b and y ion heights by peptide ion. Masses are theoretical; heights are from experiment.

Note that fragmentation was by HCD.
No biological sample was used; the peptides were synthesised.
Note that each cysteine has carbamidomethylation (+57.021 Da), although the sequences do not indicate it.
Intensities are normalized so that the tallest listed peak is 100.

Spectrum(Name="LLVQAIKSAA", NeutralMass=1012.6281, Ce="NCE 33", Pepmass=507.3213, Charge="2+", peakList={161.092: (7, "y2"), 227.175: (100, "b2"), 248.124: (2, "y3"), 326.244: (8, "b3"), 344.703: (7, "y7(2+)"), 376.219: (35, "y4"), 394.237: (6, "y8(2+)"), 454.302: (2, "b4"), 489.303: (19, "y5"), 525.340: (5, "b5"), 560.340: (45, "y6"), 638.424: (5, "b6"), 688.399: (28, "y7"), 787.467: (38, "y8"), 853.551: (5, "b8"), 900.551: (5, "y9")})

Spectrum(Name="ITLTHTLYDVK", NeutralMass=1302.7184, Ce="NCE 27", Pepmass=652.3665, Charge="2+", peakList={147.113: (37, "y1"), 215.139: (42, "b2"), 246.181: (100, "y2"), 361.208: (11, "y3"), 429.271: (5, "b4"), 438.235: (11, "y7(2+)"), 488.759: (16, "y8(2+)"), 524.271: (11, "y4"), 529.779: (11, "b9(2+)"), 545.301: (53, "y9(2+)"), 566.330: (11, "b5"), 595.824: (68, "y10(2+)"), 637.356: (11, "y5"), 667.377: (11, "b6"), 738.403: (26, "y6"), 780.461: (11, "b7"), 875.462: (42, "y7"), 943.525: (11, "b8"), 976.510: (42, "y8"), 1058.552: (79, "b9"), 1089.594: (21, "y9"), 1157.620: (16, "b10"), 1190.642: (11, "y10")})

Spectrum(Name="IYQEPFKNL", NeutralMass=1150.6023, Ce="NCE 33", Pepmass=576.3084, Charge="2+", peakList={246.145: (1, "y2"), 277.155: (17, "b2"), 309.684: (14, "y5(2+)"), 374.240: (16, "y3"), 405.213: (7, "b3"), 438.235: (2, "y7(2+)"), 519.766: (2, "y8(2+)"), 521.308: (8, "y4"), 534.256: (2, "b4"), 618.361: (100, "y5"), 747.404: (32, "y6"), 875.462: (33, "y7"), 1020.515: (1, "b8"), 1038.526: (23, "y8")})

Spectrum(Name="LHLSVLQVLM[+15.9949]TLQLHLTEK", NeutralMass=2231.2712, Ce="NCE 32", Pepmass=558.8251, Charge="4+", peakList={147.113: (22, "y1"), 251.150: (47, "b2"), 276.155: (11, "y2"), 290.168: (1, "y7(3+)"), 332.213: (17, "b6(2+)"), 364.234: (33, "b3"), 377.203: (28, "y3"), 396.242: (18, "b7(2+)"), 434.748: (6, "y7(2+)"), 445.777: (8, "b8(2+)"), 448.251: (23, "y11(3+)"), 451.266: (18, "b4"), 490.287: (26, "y4"), 491.290: (19, "y8(2+)"), 541.814: (34, "y9(2+)"), 550.335: (100, "b5"), 615.332: (86, "y10(2+)"), 627.346: (37, "y5"), 661.383: (9, "y17(3+)"), 663.419: (77, "b6"), 671.874: (67, "y11(2+)"), 721.408: (28, "y12(2+)"), 740.430: (33, "y6"), 785.437: (5, "y13(2+)"), 791.477: (83, "b7"), 803.473: (27, "b14(2+)"), 868.489: (42, "y7"), 890.546: (34, "b8"), 981.573: (25, "y8"), 1082.620: (36, "y9"), 1229.656: (5, "y10")})

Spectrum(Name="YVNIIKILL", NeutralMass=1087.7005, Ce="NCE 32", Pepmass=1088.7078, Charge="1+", peakList={245.186: (2, "y2"), 263.139: (14, "b2"), 377.182: (100, "b3"), 486.365: (12, "y4"), 490.266: (61, "b4"), 599.449: (3, "y5"), 603.350: (17, "b5"), 731.445: (4, "b6"), 844.529: (34, "b7"), 957.613: (9, "b8")})

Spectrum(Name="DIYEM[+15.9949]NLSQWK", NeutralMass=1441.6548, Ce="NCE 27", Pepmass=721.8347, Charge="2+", peakList={147.113: (27, "y1"), 229.118: (60, "b2"), 333.192: (59, "y2"), 392.182: (19, "b3"), 461.251: (17, "y3"), 461.726: (9, "y7(2+)"), 521.224: (12, "b4"), 526.247: (9, "y8(2+)"), 548.283: (84, "y4"), 607.779: (100, "y9(2+)"), 661.367: (21, "y5"), 664.321: (2, "y10(2+)"), 668.260: (7, "b5"), 775.410: (43, "y6"), 782.303: (7, "b6"), 895.387: (15, "b7"), 922.445: (67, "y7"), 982.419: (2, "b8"), 1051.488: (64, "y8"), 1110.477: (3, "b9"), 1214.551: (61, "y9"), 1296.557: (3, "b10")})

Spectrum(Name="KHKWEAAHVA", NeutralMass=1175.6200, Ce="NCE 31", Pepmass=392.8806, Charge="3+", peakList={189.123: (54, "y2"), 266.161: (64, "b2"), 326.182: (37, "y3"), 392.193: (25, "y7(2+)"), 394.256: (10, "b3"), 397.219: (20, "y4"), 426.230: (32, "b7(2+)"), 456.240: (17, "y8(2+)"), 468.257: (29, "y5"), 494.759: (100, "b8(2+)"), 524.770: (64, "y9(2+)"), 597.299: (14, "y6"), 783.378: (27, "y7"), 851.452: (25, "b7"), 911.473: (10, "y8")})

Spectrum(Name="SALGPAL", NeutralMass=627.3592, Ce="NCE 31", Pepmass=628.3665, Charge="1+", peakList={159.076: (5, "b2"), 203.139: (7, "y2"), 272.160: (4, "b3"), 300.192: (100, "y3"), 329.182: (5, "b4"), 357.213: (50, "y4"), 426.235: (2, "b5"), 470.297: (17, "y5"), 497.272: (6, "b6")})

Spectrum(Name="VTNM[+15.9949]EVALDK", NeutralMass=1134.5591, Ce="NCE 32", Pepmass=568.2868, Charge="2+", peakList={147.113: (37, "y1"), 201.123: (65, "b2"), 262.140: (78, "y2"), 315.166: (11, "b3"), 375.224: (38, "y3"), 411.207: (20, "y7(2+)"), 446.261: (91, "y4"), 462.202: (11, "b4"), 468.229: (47, "y8(2+)"), 518.753: (51, "y9(2+)"), 545.329: (66, "y5"), 591.244: (14, "b5"), 674.372: (71, "y6"), 690.313: (4, "b6"), 761.350: (3, "b7"), 821.407: (58, "y7"), 874.434: (1, "b8"), 935.450: (100, "y8"), 1036.498: (44, "y9")})

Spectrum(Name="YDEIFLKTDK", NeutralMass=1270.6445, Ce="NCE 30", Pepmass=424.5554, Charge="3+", peakList={147.113: (17, "y1"), 246.145: (1, "y4(2+)"), 262.140: (11, "y2"), 279.098: (16, "b2"), 302.687: (5, "y5(2+)"), 363.187: (38, "y3"), 376.221: (23, "y6(2+)"), 408.140: (10, "b3"), 432.763: (26, "y7(2+)"), 491.282: (42, "y4"), 497.284: (10, "y8(2+)"), 521.224: (3, "b4"), 554.798: (35, "y9(2+)"), 604.366: (46, "y5"), 751.435: (100, "y6"), 864.519: (28, "y7")})

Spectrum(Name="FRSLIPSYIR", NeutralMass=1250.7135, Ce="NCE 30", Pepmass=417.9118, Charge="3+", peakList={175.119: (13, "y1"), 288.203: (5, "y2"), 304.177: (4, "b2"), 318.179: (54, "y5(2+)"), 391.209: (18, "b3"), 451.266: (19, "y3"), 504.293: (100, "b4"), 538.298: (58, "y4"), 539.308: (14, "b9(2+)"), 617.377: (46, "b5"), 635.351: (91, "y5")})

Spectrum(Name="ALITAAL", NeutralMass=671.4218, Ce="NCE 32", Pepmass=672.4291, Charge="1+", peakList={132.102: (9, "y1"), 185.128: (100, "b2"), 203.139: (76, "y2"), 274.176: (11, "y3"), 298.213: (62, "b3"), 375.224: (30, "y4"), 399.260: (67, "b4"), 470.297: (55, "b5"), 541.334: (23, "b6")})